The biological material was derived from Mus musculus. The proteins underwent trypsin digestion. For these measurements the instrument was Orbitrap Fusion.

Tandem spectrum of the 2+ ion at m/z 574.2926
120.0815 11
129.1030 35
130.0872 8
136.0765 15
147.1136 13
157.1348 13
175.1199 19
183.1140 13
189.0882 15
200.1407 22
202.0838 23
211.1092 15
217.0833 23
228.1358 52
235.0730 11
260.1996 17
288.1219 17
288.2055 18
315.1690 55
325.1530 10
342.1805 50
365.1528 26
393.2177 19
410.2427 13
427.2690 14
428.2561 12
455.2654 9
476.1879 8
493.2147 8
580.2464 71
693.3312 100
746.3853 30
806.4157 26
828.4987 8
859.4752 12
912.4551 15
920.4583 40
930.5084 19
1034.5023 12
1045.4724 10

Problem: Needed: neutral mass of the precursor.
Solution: The neutral mass is 1146.571 Da, from (m/z − 1.00728) × 2.

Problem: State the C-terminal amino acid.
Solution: Lysine, K.

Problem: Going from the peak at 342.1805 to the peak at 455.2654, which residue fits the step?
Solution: Here the gap is 113.0849, a match for leucine or isoleucine (L/I) with its residue mass of 113.0841.

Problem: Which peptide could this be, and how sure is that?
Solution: {"LNNIISQC[Carboxymethyl]GK": 0.99}

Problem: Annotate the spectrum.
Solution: y1-H2O (129.1030) | y1-NH3 (130.0872) | y1 (147.1136) | a2 (200.1407) | b2-NH3 (211.1092) | b2 (228.1358) | b3-NH3 (325.1530) | b3 (342.1805) | y3 (365.1528) | a4 (427.2690) | int. NIIS (428.2561) | b4 (455.2654) | y4-NH3 (476.1879) | y4 (493.2147) | y5 (580.2464) | y6 (693.3312) | y7 (806.4157) | y8 (920.4583) | y9 (1034.5023)

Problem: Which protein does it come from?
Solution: GTPase IMAP family member 9 (Gimap9, G3X987), residues 153 to 162.